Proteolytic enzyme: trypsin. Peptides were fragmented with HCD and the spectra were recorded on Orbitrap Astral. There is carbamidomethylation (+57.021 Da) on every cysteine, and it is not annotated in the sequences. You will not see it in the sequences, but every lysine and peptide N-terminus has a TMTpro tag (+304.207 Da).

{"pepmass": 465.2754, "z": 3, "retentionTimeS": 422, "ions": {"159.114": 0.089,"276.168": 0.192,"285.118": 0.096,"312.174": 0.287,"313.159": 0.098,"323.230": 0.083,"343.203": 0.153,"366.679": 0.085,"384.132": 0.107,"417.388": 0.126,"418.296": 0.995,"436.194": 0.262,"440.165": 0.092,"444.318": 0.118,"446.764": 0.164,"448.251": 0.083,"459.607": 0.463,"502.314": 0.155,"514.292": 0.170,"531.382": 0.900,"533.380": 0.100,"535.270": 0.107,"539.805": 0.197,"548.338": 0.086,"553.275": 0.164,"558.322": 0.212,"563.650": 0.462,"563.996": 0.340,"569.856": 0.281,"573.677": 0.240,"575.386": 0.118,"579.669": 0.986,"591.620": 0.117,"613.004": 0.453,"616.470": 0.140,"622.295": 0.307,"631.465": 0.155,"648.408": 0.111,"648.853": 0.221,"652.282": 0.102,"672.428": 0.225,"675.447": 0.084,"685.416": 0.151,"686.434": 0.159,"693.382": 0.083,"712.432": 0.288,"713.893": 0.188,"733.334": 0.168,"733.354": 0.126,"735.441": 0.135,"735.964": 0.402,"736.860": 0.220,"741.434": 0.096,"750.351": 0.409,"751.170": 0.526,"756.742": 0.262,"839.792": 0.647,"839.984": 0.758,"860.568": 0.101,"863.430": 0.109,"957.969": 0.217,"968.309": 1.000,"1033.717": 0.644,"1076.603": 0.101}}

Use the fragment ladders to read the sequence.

With a charge of 3+, the precursor at m/z 465.2754 amounts to 1392.804 Da as a neutral molecule.

y series, C-terminal end first, starting from the mass of water plus a proton (19.018):
y2 276.168: +257.150 = a gap that could be R + T
y3 436.194: +160.026 = C(+57.02)
y4 535.270: +99.076 = V
y5 622.295: +87.025 = S
y6 750.351: +128.056 = Q
y7 863.430: +113.079 = L/I
Step from the final y ion to the whole peptide (MH+): 530.38 = possibly L/I + L/I, after taking off the terminal +304.21

b ladder as read from the N-terminus, with a proton (1.007) as the base:
b1 418.296: +417.289 = L/I with the terminal +304.21
b2 531.382: +113.086 = L/I

That gives LLLQSVC[gap 257.150]; these steps do not settle the rest. L stands for leucine or isoleucine, which have the same mass.

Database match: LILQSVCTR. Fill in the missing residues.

257.150: TR, 257.149 by calculation
The peptide's calculated mass is 1392.808 Da.

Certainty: 99%
Fragment assignments: 418.296: b1 | 531.382: b2 | 459.607: precursor-NH3^3+ | 750.351: y6 | 622.295: y5 | 436.194: y3 | 276.168: y2 | 733.334: y6-NH3 | 616.470: a3 | 863.430: y7 | 535.270: y4 | 366.679: y6-H2O^2+